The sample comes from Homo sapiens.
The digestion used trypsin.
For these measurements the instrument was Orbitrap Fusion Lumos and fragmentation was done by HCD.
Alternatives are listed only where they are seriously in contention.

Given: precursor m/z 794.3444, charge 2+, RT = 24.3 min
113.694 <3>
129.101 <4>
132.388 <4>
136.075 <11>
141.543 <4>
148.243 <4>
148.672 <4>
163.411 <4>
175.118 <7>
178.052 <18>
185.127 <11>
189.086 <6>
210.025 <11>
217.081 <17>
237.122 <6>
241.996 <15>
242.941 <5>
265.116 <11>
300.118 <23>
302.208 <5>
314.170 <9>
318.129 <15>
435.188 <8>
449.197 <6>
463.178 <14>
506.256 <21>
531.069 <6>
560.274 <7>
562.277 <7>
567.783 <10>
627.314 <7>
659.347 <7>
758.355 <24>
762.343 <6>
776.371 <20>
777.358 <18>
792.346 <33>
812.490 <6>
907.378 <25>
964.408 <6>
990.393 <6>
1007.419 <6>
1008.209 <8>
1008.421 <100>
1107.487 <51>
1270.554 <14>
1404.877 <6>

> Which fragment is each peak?
185.13 y1, 506.26 y4, 792.35 y7, 907.38 y8, 1008.42 y9, 1107.49 y10, 1270.55 y11, 217.08 b2, 318.13 b3, 300.12 b3-H2O, 463.18 b4-H2O, 189.09 a2, 237.12 internal-TY-CO, 265.12 internal-TY, 136.08 imm. Y

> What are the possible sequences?
TDTYVTDNGDGTYR[Label:13C(6)15N(4)]
Conf.: high